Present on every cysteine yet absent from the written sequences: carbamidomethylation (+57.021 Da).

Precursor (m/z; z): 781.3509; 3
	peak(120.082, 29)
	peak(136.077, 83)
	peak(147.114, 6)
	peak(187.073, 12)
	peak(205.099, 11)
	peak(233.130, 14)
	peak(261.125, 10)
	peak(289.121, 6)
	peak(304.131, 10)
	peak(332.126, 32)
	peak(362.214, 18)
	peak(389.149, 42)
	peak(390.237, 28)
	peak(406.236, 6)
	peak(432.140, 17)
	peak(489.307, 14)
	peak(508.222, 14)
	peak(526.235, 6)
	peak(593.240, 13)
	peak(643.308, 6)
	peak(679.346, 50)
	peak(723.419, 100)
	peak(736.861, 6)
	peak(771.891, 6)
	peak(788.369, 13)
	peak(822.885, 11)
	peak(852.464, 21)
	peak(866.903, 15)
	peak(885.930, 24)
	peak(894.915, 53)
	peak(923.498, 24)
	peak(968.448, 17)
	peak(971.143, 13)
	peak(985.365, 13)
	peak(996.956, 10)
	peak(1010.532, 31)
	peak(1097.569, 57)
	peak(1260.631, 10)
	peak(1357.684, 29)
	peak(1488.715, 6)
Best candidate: EGYGFGSGDDPYSSAEPHVSGVK
Est. probability: 99%
PTMs: none
Elemental formula: C102H144N26O38
Monoisotopic mass: 2341.0135 Da
Mass error: +7.4 ppm
Bonds covered: 16 of 22
Protein: Transcription intermediary factor 1-beta (TRIM28, Q13263)
Organism: Homo sapiens
Marked peaks:
	peak(120.082, 29) (immonium F)
	peak(136.077, 83) (immonium Y)
	peak(147.114, 6) (y1+)
	peak(187.073, 12) (b2+)
	peak(205.099, 11) (GF internal)
	peak(233.130, 14) (PY-CO internal)
	peak(261.125, 10) (PY internal)
	peak(289.121, 6) (?)
	peak(304.131, 10) (?)
	peak(332.126, 32) (b3-H2O+)
	peak(362.214, 18) (y7++)
	peak(389.149, 42) (b4-H2O+)
	peak(390.237, 28) (y4+)
	peak(406.236, 6) (?)
	peak(432.140, 17) (?)
	peak(489.307, 14) (y5+)
	peak(508.222, 14) (?)
	peak(526.235, 6) (?)
	peak(593.240, 13) (b6-H2O+)
	peak(643.308, 6) (?)
	peak(679.346, 50) (y13++)
	peak(723.419, 100) (y7+)
	peak(736.861, 6) (y14++)
	peak(771.891, 6) (?)
	peak(788.369, 13) (?)
	peak(822.885, 11) (y16++)
	peak(852.464, 21) (y8+)
	peak(866.903, 15) (?)
	peak(885.930, 24) (?)
	peak(894.915, 53) (y18++)
	peak(923.498, 24) (y9+)
	peak(968.448, 17) (y19++)
	peak(971.143, 13) (?)
	peak(985.365, 13) (b10+)
	peak(996.956, 10) (y20++)
	peak(1010.532, 31) (y10+)
	peak(1097.569, 57) (y11+)
	peak(1260.631, 10) (y12+)
	peak(1357.684, 29) (y13+)
	peak(1488.715, 6) (?)

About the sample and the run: Origin (species): Homo sapiens. The spectra were recorded with HCD fragmentation.